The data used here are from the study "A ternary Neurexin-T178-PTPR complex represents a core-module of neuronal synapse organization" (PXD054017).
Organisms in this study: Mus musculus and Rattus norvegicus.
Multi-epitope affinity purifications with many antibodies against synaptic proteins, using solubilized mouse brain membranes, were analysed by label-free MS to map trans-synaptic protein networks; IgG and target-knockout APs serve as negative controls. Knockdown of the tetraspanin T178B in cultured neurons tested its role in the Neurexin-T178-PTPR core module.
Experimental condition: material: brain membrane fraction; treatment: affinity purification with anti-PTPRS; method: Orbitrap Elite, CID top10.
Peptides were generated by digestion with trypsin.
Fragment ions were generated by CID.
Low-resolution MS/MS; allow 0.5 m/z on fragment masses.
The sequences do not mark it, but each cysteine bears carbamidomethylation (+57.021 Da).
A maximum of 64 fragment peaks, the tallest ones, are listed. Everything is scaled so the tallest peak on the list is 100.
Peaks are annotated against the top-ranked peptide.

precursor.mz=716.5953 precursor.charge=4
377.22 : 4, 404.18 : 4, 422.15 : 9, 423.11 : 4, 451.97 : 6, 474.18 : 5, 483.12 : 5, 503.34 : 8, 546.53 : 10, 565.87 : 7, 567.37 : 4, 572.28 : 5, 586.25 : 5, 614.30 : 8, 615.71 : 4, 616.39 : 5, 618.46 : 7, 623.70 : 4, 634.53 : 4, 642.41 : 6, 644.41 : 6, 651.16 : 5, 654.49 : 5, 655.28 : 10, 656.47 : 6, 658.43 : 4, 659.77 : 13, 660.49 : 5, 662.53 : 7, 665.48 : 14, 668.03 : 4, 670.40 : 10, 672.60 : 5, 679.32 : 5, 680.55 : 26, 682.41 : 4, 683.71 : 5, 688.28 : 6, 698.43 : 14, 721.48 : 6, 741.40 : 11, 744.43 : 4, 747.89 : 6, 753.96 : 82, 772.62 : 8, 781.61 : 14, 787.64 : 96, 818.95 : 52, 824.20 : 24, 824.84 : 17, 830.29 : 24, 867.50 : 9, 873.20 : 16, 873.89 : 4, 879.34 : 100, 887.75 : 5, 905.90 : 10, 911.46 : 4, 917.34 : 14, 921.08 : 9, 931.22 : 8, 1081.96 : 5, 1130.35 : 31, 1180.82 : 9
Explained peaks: y4 at 572.28 | y11++ at 665.48 | y14++ at 818.95 | y14+++ at 546.53 | y16++ at 931.22 | y20++ at 1130.35 | y20+++ at 753.96 | y21++ at 1180.82 | y21+++ at 787.64 | y22+++ at 830.29 | y23+++ at 879.34 | y24+++ at 917.34 | b4 at 503.34 | b11++ at 614.30 | b12++ at 662.53 | b7-NH3 at 741.40
Proposed peptide: INFQTPGMLSHPPIPITDMAEHMER with an M+1 precursor
Estimated probability: 80%
Other contenders: -